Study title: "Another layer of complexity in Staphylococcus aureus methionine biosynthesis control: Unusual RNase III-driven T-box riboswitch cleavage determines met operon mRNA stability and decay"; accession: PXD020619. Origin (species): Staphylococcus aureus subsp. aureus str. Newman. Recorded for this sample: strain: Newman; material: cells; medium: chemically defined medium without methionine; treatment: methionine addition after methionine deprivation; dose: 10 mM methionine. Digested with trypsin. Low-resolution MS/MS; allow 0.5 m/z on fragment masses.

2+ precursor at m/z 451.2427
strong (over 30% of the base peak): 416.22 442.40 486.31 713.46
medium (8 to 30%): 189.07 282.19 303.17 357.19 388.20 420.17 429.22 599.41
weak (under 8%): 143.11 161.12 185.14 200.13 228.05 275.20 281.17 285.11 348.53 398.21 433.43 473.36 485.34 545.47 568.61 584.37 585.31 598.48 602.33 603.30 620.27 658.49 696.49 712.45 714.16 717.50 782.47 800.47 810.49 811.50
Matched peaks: 185.14 is y1 +R(+10.01), 282.19 is y2 +P, 429.22 is y3 +F, 486.31 is y4 +G, 599.41 is y5 +L, 713.46 is y6 +N, 357.19 is y6 2+, 800.47 is y7 +S, 189.07 is b2 +TS, 303.17 is b3 +N, 416.22 is b4 +L, 473.36 is b5 +G, 620.27 is b6 +F, 398.21 is b4-H2O, 602.33 is b6-H2O, 161.12 is a2, 388.20 is a4, 442.40 is precursor-H2O 2+
Proposed peptides:
- TSNLGFPR(+10.01)	firm
Modifications: a heavy SILAC label on R8 | Theoretical neutral mass: 900.4693 Da | Precursor mass error: +1.7 ppm | Share of listed intensity explained: 85% | Bond coverage: 7 of 7 | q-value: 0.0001 | Protein match: 5-methyltetrahydropteroyltriglutamate--homocysteine methyltransferase (metE, A6QE38) | Observed mass: 900.471 Da | Residues the ladder does not order: none